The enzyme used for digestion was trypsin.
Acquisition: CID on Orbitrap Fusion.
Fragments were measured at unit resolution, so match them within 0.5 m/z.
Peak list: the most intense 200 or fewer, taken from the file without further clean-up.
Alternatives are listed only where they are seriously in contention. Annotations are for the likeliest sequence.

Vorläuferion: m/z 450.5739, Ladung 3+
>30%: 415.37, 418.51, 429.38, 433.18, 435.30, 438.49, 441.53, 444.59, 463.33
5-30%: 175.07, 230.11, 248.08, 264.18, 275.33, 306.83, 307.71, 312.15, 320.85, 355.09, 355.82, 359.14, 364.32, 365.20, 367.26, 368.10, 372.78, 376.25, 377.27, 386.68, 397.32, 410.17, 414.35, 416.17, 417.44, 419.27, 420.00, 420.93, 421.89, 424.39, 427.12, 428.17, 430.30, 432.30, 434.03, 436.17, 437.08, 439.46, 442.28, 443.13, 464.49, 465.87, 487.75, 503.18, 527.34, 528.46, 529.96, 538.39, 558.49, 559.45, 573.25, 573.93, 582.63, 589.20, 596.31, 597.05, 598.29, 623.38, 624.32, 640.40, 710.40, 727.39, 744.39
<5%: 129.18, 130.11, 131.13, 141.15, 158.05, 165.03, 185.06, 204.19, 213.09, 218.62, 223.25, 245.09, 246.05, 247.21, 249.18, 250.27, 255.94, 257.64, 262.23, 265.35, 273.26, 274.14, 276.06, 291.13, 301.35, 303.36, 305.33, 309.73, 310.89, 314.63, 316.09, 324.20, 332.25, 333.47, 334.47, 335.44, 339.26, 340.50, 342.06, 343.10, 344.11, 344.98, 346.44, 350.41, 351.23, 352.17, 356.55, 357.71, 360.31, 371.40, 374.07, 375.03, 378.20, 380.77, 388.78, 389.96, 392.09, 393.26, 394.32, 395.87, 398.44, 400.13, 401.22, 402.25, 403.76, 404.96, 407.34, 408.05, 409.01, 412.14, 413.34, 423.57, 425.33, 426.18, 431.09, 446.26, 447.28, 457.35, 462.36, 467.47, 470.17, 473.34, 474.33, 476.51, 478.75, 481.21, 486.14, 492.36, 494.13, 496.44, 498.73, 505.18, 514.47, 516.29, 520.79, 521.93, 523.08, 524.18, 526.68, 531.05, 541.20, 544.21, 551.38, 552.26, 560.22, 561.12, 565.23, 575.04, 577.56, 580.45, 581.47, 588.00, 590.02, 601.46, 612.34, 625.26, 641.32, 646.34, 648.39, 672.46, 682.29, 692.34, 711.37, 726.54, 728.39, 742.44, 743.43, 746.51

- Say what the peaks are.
  376.25 = y1 | 463.33 = y2 | 623.38 = y3 | 710.40 = y4 | 355.82 = y4 2+ | 367.26 = b1 | 527.34 = b2 | 264.18 = b2 2+ | 640.40 = b3 | 320.85 = b3 2+ | 364.32 = b4 2+ | 435.30 = b5-H2O 2+ | 464.49 = y2 13C | 624.32 = y3 13C | 641.32 = b3 13C | 711.37 = y4 13C

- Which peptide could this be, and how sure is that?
  (+229.16)-HC(+57.02)LSC(+57.02)SK(+229.16) (near certain, 99%)

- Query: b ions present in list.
  b1, b2, b3 and b4.

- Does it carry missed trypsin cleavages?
  Missed sites: 0.